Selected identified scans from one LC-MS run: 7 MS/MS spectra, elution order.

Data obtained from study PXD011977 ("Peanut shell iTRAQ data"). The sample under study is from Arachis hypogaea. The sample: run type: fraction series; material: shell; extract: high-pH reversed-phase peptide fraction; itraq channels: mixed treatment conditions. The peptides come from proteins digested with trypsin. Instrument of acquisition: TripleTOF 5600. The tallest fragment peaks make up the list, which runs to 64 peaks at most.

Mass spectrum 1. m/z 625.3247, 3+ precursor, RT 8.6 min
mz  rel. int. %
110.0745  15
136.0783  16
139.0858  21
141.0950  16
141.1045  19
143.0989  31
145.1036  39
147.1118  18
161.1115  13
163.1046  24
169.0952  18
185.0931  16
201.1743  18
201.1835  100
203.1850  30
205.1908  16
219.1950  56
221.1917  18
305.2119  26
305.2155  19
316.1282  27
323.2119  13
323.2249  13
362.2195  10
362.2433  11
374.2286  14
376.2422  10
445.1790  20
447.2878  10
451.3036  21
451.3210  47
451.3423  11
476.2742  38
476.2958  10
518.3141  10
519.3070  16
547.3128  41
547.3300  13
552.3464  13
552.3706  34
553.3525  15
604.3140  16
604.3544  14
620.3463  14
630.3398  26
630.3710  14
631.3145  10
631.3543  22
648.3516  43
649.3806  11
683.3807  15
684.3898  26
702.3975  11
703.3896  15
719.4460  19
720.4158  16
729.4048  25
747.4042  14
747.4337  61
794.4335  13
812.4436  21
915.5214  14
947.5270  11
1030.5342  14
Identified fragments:
whole tag	305.21
internal PAM(ox)E	445.18
y1	451.32
b2	476.27
b3	547.31
y2	552.37
b4-H2O	630.34
b4	648.35
b5	747.43
y4-H2O	794.43
y4	812.44
b7	915.52
y6	1030.53
Putative peptide: (itraq8)-GNATVPAM(ox)EMTK(itraq8)
Confidence: 95%

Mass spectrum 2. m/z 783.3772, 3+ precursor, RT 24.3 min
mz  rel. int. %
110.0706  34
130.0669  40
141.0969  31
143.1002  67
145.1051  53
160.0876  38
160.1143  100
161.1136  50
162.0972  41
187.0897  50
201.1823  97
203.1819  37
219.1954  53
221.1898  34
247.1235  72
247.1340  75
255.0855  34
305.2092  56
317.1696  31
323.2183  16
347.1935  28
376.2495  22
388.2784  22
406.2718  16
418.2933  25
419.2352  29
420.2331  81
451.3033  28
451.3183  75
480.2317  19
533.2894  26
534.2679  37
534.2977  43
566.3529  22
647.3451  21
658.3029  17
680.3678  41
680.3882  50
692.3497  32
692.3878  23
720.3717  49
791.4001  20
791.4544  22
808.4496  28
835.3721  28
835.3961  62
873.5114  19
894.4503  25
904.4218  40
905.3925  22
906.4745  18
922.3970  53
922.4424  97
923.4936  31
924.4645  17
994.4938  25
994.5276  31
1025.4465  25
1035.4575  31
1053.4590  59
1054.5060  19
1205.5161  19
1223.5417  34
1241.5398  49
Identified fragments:
b1	420.23
y1	451.32
y2	566.35
y3	680.39
b3	720.37
y4	808.45
b4	835.40
b5-H2O	904.42
b5-NH3	905.39
y6	994.49
b6-H2O	1035.46
b6	1053.46
b8-H2O	1223.54
b8	1241.54
Putative peptide: (itraq8)-DNWDSMTSLADQNDK(itraq8)
Confidence: 99%

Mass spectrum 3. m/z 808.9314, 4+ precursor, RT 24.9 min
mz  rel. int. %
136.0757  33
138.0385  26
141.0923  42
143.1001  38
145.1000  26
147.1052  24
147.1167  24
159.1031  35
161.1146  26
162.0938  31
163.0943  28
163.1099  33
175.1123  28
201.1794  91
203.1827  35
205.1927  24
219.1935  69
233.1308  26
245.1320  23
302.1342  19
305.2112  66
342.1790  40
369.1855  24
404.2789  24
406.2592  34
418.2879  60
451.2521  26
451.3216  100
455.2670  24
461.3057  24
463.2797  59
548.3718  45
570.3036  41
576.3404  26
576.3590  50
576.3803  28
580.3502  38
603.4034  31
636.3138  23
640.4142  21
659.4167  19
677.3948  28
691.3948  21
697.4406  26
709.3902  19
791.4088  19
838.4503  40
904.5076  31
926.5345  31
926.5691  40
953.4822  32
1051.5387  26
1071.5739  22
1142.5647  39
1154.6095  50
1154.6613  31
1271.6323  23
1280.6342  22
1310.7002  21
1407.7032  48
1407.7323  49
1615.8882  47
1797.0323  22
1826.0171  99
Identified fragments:
whole tag	305.21
internal PPF	342.18
b1	406.26
y1	451.32
internal PPFI	455.27
b2	463.28
a3	548.37
b3	576.36
y2	580.35
y3-H2O	691.39
y3	709.39
y4	838.45
b7-H2O	904.51
y5	953.48
b8	1051.54
b11	1280.63
y8	1310.70
y9	1407.73
b13	1826.02
Putative peptide: (itraq8)-TGITTGSEGDGLK(itraq8)PPFIDEEEK(itraq8)
Confidence: 99%

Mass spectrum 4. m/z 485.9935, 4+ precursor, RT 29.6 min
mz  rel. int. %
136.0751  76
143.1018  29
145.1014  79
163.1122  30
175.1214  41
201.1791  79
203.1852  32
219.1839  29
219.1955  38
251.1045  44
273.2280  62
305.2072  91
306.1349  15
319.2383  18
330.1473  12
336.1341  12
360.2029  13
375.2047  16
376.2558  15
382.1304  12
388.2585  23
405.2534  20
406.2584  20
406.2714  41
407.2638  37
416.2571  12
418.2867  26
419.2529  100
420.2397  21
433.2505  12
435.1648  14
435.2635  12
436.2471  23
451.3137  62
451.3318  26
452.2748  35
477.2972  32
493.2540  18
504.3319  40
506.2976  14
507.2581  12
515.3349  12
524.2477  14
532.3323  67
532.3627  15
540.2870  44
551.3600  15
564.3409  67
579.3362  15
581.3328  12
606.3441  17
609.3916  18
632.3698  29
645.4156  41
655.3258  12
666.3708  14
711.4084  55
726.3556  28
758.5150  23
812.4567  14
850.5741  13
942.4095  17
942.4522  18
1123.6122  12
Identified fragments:
imm(Y)	136.08
y1	175.12
b1	452.27
y4	540.29
b2	551.36
y5	655.33
b3	666.37
y6	726.36
y8	942.41
Putative peptide: (itraq8)-FVDYGLSEADHEVR
Confidence: 90%

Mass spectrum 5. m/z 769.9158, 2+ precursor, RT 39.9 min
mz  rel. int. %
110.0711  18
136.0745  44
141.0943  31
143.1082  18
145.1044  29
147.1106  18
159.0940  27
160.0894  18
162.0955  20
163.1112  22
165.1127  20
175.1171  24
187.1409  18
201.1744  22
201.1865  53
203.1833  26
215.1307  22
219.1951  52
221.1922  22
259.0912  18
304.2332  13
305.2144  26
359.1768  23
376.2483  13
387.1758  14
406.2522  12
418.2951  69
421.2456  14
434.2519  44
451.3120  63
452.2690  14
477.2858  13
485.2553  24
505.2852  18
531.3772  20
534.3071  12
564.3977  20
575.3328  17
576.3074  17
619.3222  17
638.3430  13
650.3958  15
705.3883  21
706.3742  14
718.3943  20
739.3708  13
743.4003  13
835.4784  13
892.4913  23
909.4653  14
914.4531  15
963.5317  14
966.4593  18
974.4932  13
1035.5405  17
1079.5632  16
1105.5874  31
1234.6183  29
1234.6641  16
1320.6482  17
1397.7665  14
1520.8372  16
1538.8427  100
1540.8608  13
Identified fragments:
y1	175.12
a1	406.25
y3	421.25
b1	434.25
a2	477.29
b2	505.29
y5-H2O	619.32
b5	718.39
y8	892.49
y9	963.53
y11	1105.59
Putative peptide: (itraq8)-EAAAAALSEFVR
Confidence: 90%

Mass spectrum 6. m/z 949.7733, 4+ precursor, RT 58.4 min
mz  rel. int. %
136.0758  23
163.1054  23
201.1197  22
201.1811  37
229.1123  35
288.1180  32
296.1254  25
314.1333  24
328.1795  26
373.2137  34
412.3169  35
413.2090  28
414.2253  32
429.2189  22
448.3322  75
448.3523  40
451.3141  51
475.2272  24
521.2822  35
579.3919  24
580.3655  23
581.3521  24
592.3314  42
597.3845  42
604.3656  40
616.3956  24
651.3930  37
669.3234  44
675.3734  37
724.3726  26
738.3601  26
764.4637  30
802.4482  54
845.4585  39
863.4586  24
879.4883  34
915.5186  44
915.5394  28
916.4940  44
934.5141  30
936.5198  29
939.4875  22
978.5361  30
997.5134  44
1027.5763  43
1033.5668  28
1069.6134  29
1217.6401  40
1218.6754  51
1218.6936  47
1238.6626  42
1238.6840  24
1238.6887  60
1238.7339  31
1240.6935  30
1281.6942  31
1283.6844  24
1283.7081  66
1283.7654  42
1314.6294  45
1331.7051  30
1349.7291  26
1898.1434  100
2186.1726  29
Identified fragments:
imm(Y)	136.08
internal PSE-H2O	296.13
internal PSE	314.13
y1	451.31
y2	580.37
b3	604.37
y3	651.39
y9-NH3^2	675.37
b6-H2O	845.46
b7-H2O	916.49
b7	934.51
b8	1033.57
b10	1218.68
y8	1238.69
y9-NH3	1349.73
Putative peptide: (itraq8)-GELASTAVNAPM(ox)VPSEVLTELQPYVDLAEK(itraq8)
Confidence: 90%

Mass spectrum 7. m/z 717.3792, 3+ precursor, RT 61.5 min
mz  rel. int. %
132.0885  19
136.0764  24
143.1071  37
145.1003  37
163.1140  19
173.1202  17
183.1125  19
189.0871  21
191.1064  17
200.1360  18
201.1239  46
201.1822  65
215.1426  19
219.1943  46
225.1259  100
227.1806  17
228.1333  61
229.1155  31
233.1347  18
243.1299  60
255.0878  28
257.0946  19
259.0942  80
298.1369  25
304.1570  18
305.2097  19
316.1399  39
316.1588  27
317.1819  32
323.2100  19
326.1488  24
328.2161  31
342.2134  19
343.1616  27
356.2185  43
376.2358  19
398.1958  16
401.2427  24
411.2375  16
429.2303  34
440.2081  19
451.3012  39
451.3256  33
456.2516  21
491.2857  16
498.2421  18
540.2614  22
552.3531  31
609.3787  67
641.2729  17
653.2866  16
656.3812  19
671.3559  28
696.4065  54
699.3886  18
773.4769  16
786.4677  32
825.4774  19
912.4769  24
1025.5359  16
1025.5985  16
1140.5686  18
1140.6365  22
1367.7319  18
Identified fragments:
a2	215.14
b2-H2O	225.13
b2	243.13
whole tag	305.21
a3	328.22
b3	356.22
internal LLSD	429.23
y1	451.33
b5-H2O	540.26
y2	552.35
y3	609.38
b6	671.36
y4	696.41
y5	825.48
y6	912.48
y7	1025.60
Putative peptide: (ac)-SLLSDLINLNLSESGTK(itraq8)
Confidence: 99%